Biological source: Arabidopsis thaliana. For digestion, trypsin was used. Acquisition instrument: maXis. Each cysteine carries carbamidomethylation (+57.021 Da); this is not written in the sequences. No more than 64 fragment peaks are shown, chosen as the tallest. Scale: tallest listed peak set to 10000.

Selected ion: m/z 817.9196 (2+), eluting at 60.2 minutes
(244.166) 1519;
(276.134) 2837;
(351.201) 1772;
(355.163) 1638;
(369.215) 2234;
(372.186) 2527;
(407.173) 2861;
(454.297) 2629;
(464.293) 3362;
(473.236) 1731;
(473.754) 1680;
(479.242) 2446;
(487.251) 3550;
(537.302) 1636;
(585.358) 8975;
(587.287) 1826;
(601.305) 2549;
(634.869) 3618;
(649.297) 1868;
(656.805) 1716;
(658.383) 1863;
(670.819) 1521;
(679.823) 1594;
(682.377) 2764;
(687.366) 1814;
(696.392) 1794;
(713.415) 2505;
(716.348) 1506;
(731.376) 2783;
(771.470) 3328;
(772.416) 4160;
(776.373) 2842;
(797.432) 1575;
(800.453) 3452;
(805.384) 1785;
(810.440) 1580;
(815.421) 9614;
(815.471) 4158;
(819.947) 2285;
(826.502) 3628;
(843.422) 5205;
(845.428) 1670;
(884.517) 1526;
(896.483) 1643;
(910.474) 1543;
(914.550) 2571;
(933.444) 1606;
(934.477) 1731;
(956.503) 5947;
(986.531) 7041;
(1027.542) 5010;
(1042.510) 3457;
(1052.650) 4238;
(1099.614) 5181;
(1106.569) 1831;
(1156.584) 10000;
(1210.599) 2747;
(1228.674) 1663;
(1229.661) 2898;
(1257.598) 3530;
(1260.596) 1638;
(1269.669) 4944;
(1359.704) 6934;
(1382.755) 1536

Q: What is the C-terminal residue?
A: K, lysine.

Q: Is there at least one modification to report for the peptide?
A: No.

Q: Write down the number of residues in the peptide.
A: The peptide has 13 residues.

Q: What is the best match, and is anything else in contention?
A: FQMELCLQPDLIK [99%]

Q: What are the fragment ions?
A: b2+ = 276.134 | b3+ = 407.173 | y5+ = 585.358 | b5+ = 649.297 | y6-NH3+ = 696.392 | y6+ = 713.415 | y7+ = 826.502 | y8+ = 986.531 | y9+ = 1099.614 | y10+ = 1228.674 | y11+ = 1359.704

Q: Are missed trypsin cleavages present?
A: No, none.

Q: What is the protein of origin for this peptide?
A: EMB2765 (AXX17_At2g35650, A0A178VV92), residues 218 to 230 (shared; other genes: 4).

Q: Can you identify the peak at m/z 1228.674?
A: Peak at m/z 1228.674, assigned y10+: the last 10 residues (ELCLQPDLIK), charge 1+.

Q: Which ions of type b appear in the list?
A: b2, b3 and b5.